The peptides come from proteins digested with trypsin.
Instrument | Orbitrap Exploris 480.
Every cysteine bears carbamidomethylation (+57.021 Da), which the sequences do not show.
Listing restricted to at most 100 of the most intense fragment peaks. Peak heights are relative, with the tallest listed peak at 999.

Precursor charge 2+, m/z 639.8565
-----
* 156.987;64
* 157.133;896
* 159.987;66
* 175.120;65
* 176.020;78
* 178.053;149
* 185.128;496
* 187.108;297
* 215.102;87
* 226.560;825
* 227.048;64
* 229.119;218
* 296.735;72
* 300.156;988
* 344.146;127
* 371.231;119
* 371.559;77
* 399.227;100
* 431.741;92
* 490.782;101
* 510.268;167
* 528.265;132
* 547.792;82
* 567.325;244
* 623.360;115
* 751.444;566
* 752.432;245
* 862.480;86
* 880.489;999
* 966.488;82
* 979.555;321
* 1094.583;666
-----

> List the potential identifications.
{"ALDVEIATYRK": "99%"}

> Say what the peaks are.
a2 157.133
b2 185.128
int DV-CO 187.108
int DV 215.102
int LD 229.119
b3 300.156
int DVE 344.146
a4 371.231
b4 399.227
y7-H2O²⁺ 431.741
b5 528.265
y9²⁺ 547.792
y4 567.325
y6 751.444
y7-H2O 862.480
y7 880.489
y8 979.555
y9 1094.583

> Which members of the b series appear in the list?
b2, b3, b4 and b5.

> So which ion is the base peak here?
The peak at m/z 880.489 belongs to y7, i.e. the last 7 residues (EIATYRK), charge 1+.

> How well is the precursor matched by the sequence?
Theory gives m/z 639.8563; the error is then +0.4 ppm.

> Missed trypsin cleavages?
Cleavage was missed after R10, for a total of 1.